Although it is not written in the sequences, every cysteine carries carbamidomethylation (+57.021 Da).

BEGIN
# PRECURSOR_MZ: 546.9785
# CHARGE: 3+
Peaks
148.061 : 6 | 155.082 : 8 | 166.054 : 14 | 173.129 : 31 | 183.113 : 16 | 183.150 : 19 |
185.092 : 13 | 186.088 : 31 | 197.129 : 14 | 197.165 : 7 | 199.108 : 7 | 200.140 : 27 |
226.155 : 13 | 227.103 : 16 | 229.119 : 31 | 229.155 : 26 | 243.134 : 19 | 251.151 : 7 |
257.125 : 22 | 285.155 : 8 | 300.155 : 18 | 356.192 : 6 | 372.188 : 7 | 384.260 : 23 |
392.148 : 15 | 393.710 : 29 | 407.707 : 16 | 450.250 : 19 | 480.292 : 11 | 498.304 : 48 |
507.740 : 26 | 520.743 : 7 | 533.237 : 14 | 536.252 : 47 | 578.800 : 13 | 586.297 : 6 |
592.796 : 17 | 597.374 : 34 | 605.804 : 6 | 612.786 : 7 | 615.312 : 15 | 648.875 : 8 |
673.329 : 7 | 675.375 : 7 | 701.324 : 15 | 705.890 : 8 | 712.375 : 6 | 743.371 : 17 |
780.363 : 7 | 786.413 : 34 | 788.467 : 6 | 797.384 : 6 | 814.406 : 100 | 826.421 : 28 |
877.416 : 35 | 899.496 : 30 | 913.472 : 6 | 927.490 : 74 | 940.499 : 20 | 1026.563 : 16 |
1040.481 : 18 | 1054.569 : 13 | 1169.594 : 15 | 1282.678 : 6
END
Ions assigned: y2+ +LP = 229.155 | b2+ +LD = 229.119 | b5+ +ETR = 615.312 | b6+ +Q = 743.371 | b6++ = 372.188 | b7+ +A = 814.406 | b7++ = 407.707 | b8+ +I = 927.490 | b9+ +V = 1026.563 | b12+ +NAA = 1282.678 | b13++ +K = 705.890 | b7-NH3+ = 797.384 | a7+ = 786.413 | a8+ = 899.496 | internal-NAA = 257.125 | internal-VNA = 285.155 | internal-VNAA = 356.192 | internal-AAKL = 384.260
Candidate sequences:
  LDETRQAIVNAAKLP | near certain
Mods: none; Molecular formula: C71H123N21O23; Intensity explained: 37%; Bond coverage: 8 of 14; Source protein: Copine-3 (Cpne3, Q8BT60); Protein positions: 434-448

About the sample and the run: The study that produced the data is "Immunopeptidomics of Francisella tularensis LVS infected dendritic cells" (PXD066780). Was there a digestion step? No, the peptides were measured without protease treatment. The mass spectrometer was Q Exactive.